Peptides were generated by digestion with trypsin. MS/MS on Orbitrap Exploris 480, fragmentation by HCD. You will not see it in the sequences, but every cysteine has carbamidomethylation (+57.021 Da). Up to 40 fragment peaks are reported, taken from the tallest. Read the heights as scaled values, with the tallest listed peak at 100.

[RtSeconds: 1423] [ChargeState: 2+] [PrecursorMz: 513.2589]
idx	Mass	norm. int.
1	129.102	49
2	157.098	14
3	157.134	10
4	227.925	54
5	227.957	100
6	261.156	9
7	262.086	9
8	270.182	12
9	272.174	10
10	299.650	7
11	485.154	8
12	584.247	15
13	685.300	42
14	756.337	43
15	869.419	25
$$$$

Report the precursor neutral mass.
The calculation (m/z − 1.00728) × 2 returns 1024.503 Da.

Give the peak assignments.
y_2+ +NK 261.156
y_4+ +CY 584.247
y_5+ +T 685.300
y_6+ +A 756.337
y_7+ +L 869.419
b_2+ +GV 157.098
b_3+ +L 270.182
a_2+ 129.102
int TC 262.086

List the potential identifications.
GVLATCYNK
Probability correct: 0.99

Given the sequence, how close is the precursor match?
The deviation from the calculated m/z of 513.2579 is +2.0 ppm.

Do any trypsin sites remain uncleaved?
No missed sites.